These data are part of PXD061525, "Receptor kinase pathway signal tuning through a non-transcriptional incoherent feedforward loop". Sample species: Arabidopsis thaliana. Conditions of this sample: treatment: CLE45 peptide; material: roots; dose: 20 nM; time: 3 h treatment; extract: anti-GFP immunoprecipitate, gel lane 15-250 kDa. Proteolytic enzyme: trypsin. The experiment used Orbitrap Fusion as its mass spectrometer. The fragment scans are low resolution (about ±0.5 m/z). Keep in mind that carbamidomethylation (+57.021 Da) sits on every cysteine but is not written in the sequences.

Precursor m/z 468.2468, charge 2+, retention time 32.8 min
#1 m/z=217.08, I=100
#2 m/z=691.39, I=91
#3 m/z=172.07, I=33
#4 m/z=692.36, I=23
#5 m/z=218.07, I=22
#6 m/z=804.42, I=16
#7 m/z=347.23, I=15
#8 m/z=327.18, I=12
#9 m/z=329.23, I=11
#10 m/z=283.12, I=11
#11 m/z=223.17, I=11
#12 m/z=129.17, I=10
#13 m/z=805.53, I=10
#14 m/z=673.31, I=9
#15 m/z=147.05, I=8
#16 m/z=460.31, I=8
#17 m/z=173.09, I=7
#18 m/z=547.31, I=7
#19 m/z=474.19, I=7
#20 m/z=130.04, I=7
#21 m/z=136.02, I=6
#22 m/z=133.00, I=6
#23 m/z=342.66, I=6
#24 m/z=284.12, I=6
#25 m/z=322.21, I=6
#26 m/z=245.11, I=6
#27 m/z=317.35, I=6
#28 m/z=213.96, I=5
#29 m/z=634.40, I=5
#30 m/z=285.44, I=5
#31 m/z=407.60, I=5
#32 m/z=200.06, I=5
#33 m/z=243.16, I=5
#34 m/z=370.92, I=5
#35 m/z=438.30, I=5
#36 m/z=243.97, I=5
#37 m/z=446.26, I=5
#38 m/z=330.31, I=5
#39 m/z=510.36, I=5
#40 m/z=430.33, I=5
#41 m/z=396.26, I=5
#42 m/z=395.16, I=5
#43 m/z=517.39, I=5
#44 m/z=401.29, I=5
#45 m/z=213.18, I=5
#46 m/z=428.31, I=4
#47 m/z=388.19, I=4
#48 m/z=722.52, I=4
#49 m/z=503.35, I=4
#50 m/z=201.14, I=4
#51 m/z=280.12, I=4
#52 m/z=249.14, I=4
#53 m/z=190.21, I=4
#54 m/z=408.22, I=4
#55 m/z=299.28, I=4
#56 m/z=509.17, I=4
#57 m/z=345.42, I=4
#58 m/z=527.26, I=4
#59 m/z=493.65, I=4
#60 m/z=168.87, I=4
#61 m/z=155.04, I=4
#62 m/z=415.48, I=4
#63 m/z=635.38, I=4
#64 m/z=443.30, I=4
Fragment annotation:
* 129.17 = y1-H2O+
* 147.05 = y1+
* 217.08 = a2+
* 245.11 = b2+
* 329.23 = y3-H2O+
* 347.23 = y3+
* 460.31 = y4+
* 547.31 = y5+
* 634.40 = y6+
* 673.31 = y7-H2O+
* 691.39 = y7+
* 692.36 = y7+ M+1
* 804.42 = y8+
* 805.53 = y8+ M+1
Peptide candidates: {"MIGSSLEAK": 0.99}
Calculated monoisotopic mass: 934.4794 Da | Precursor error: -0.3 ppm | Share of listed intensity explained: 51% | Bonds covered: 7 of 8 | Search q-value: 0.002 | Precursor neutral mass: 934.479 Da | Stretches of unproven order: E7-A8